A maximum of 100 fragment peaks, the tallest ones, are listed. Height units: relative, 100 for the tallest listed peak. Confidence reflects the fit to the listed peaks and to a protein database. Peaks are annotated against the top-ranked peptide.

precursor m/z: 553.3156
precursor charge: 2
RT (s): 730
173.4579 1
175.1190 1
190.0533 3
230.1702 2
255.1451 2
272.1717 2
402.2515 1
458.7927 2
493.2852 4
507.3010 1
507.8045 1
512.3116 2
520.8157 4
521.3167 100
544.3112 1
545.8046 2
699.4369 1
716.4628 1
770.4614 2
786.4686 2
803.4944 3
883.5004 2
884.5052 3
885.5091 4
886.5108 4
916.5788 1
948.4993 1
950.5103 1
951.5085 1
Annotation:
- y1, 175.1190
- y2, 272.1717
- y4, 716.4628
- y5, 803.4944
- y5 2+, 402.2515
- y6, 916.5788
- y6 2+, 458.7927
- b1, 190.0533
- y2-NH3, 255.1451
- y4-NH3, 699.4369
- y5-NH3, 786.4686
- b5-CH4SO, 770.4614
- precursor-CH4SO 2+, 521.3167
- precursor-H2O 2+, 544.3112
- intact tag, 230.1702
Candidates, best first:
1. [+42.0106]-M[+15.9949]ISSK[+229.1629]PR - 90%
Formula: C44[13C]4H85N12[15N]O14S | Theoretical neutral mass: 1104.6164 Da | Mass error: +0.2 ppm | Share of listed intensity explained: 80% | Bonds covered: 5 of 6 | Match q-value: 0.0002 | Protein match: Calcium-binding tyrosine phosphorylation-regulated protein (CABYR, O75952) | Location: 1-7 | Organism: Homo sapiens | Neutral mass: 1104.617 Da | Order not fixed by the main ion series: S4-K5

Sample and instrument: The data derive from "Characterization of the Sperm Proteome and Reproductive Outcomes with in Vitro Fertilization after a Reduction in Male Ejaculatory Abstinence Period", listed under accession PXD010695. Species of origin: Homo sapiens. Conditions of this sample: material: sperm from semen; clinical group: normal. Digestion protease: trypsin. For these measurements the instrument was Orbitrap Fusion and fragmentation was done by HCD.